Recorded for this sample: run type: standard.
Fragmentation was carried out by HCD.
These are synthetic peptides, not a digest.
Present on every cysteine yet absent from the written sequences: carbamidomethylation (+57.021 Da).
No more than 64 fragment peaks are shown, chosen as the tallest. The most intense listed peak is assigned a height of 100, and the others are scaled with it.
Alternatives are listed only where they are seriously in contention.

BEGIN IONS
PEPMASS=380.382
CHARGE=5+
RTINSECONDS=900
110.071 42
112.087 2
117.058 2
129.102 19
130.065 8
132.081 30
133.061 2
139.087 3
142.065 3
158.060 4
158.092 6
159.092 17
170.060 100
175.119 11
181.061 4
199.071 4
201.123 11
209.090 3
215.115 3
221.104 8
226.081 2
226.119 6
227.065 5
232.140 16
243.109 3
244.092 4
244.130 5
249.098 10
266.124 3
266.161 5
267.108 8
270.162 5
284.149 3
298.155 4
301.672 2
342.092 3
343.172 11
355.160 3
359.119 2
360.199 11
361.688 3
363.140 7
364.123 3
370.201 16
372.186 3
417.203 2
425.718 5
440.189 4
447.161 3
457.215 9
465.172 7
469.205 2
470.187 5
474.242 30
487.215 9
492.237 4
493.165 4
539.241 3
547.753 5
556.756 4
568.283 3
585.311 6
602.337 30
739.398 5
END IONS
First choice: WKDQDIEDEHKNQGR [near certain, 99%]
Mods: none
Molecular formula: C79H120N26O29
Theoretical neutral mass: 1896.8715 Da
Share of listed intensity explained: 52%
Backbone bonds with an ion: 9 of 14
Neutral mass: 1896.874 Da
Order not fixed by the main ion series: W1-K2, D3-I6, D8-E9
Explained peaks:
175.119,y1
232.140,y2
360.199,y3
474.242,y4
602.337,y5
301.672,y5++
739.398,y6
370.201,y6++
492.237,y8++
556.756,y9++
158.092,b2++
215.115,y2-NH3
343.172,y3-NH3
457.215,y4-NH3
585.311,y5-NH3
361.688,y6-NH3++
425.718,y7-H2O++
547.753,y9-H2O++
298.155,b2-NH3
243.109,NQ internal
244.092,DQ internal
244.130,KD internal
249.098,EH-H2O internal
266.161,HK internal
267.108,EH internal
359.119,DQD internal
372.186,KDQ internal
487.215,KDQD internal
110.071,H immonium
112.087,R-NH3 immonium
159.092,W immonium